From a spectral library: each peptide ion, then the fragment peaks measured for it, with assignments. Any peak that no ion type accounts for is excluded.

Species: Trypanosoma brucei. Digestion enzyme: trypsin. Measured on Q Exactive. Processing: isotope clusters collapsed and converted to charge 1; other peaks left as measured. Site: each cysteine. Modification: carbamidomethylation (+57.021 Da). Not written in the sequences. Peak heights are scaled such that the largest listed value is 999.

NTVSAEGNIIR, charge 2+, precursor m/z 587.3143
102.0558 = 74 "Imm-E"
175.1194 = 337 "y1"
188.1032 = 148 "a2"
198.0877 = 259 "b2-H2O"
216.0983 = 367 "b2"
297.1554 = 142 "b3-H2O"
315.1658 = 69 "b3"
572.3556 = 150 "y5"
701.3921 = 203 "y6"
772.4324 = 240 "y7"
859.4646 = 999 "y8"
958.5359 = 247 "y9"
Confidence: 0.99

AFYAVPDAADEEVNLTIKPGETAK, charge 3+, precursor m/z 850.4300
120.0812 = 177 "Imm-F"
129.1027 = 71 "y1-H2O"
136.0760 = 284 "Imm-Y"
147.1130 = 45 "y1"
191.1178 = 92 "a2"
207.1131 = 53 "int. YA-CO"
213.0872 = 73 "int. PD"
219.1130 = 145 "b2"
235.1078 = 143 "int. YA"
284.1241 = 89 "int. PDA"
319.1969 = 30 "y3"
334.1769 = 41 "int. YAV"
355.1591 = 45 "int. PDAA"
382.1765 = 424 "b3"
425.2210 = 51 "a4"
453.2135 = 350 "b4"
470.1862 = 87 "int. PDAAD"
524.2873 = 54 "a5"
552.2856 = 43 "b5"
584.3035 = 46 "y6-H2O"
602.3160 = 337 "y6"
730.4091 = 165 "y7"
843.5002 = 47 "y8"
944.5430 = 124 "y9"
1057.6166 = 41 "y10"
1171.6736 = 125 "y11"
1270.7476 = 58 "y12"
1528.8115 = 29 "y14"
1785.9313 = 81 "y17"
1900.9399 = 39 "y18"
1979.9894 = 118 "y19-H2O"
1998.0048 = 999 "y19"
2097.0850 = 60 "y20"
Confidence: 0.99